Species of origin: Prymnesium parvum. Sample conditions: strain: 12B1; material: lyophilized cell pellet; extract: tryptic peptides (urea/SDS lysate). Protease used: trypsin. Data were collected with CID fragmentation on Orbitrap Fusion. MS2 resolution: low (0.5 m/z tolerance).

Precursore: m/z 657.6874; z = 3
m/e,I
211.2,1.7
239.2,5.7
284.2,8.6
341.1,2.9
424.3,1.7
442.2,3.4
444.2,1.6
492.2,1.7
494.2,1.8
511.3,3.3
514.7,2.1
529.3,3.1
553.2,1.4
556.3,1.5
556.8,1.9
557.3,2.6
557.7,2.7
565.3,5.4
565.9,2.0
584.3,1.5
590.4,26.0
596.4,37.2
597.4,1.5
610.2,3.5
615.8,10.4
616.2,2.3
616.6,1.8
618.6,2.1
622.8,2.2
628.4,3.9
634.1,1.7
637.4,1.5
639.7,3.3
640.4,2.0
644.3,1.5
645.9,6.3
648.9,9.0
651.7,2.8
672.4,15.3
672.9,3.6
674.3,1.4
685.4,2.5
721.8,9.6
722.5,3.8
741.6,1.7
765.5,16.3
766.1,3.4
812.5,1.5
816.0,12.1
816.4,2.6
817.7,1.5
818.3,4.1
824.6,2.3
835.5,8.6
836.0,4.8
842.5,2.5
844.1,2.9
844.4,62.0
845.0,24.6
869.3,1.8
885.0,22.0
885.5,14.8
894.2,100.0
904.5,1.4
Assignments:
565.3	y9++
615.8	y10++
672.4	y11++
721.8	y12++
765.5	y13++
816.0	y14++
844.4	y15++
894.2	y16++
596.4	y16+++
284.2	b3
341.1	b4
442.2	b5
529.3	b6
628.4	b7
842.5	b9
618.6	b12++
835.5	y15-H2O++
885.0	y16-H2O++
511.3	b6-H2O
824.6	b9-H2O
590.4	y5-NH3 or y16-H2O+++
Putative peptide: ALVGTSVLTQQHELSM[Oxidation]LK (secure)
Formula: C85H147N23O28S
Calculated mass: 1970.0507 Da
Bond coverage: 9 of 17
Protein match: F-actin-capping protein subunit alpha (AB1Y20_008892, A0AB34K013)
Organism: Prymnesium parvum
Neutral mass: 1970.040 Da